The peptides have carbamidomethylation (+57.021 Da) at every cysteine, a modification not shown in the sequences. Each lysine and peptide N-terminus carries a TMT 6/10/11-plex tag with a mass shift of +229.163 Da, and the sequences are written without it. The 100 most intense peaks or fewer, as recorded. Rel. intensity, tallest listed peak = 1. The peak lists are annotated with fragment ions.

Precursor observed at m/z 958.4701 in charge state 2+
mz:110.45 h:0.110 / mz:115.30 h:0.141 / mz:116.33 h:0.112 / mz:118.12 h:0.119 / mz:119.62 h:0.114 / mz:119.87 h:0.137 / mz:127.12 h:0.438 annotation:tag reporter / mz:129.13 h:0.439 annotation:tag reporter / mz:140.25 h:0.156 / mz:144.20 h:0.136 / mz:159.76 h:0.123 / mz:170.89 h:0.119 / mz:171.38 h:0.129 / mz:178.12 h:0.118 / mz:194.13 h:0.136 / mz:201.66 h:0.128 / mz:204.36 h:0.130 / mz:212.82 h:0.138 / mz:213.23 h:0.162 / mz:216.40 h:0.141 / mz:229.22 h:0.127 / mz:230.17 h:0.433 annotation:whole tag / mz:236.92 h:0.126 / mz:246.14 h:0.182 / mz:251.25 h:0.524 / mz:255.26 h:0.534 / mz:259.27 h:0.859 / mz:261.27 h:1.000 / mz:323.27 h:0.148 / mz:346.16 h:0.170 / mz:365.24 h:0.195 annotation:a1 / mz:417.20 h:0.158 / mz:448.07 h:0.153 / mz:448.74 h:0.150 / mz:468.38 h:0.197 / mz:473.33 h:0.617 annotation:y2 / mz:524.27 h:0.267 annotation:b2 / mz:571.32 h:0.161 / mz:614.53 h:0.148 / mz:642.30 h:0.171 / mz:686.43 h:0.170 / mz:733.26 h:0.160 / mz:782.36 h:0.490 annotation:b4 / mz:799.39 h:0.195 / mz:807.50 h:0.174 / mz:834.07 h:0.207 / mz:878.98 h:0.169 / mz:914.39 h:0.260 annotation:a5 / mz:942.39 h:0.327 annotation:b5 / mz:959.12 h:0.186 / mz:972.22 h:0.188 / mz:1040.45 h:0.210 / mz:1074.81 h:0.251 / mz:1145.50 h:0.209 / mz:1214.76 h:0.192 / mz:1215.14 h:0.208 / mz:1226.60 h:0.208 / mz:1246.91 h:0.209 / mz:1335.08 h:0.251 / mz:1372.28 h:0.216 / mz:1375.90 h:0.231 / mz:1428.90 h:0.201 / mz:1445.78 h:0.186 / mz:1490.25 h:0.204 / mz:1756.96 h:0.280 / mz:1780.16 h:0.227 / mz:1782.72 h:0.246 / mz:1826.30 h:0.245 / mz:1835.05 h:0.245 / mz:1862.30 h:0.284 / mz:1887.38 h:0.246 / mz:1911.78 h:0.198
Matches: {"YMEECPQEFPK": "90%"}
Modified residues: only the fixed ones
Formula: C80[13C]8H132N16[15N]2O25S2
Monoisotopic mass: 1914.9262 Da
Explained intensity: 21%
Backbone bonds with an ion: 4 of 10
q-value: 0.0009
Residues whose order the peaks leave open: Y1-M2, P6-F9, P10-K11

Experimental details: The analysed material came from Mytilus galloprovincialis. Sample conditions: run type: fraction series; material: gills; mixed conditions: control, solvent control (acetone) and TDCPP 10 µg/L at 7 and 28 days; extract: high pH reversed-phase peptide fraction; fraction: fraction 3. Proteolysis was carried out with trypsin. The instrument was LTQ Orbitrap Elite.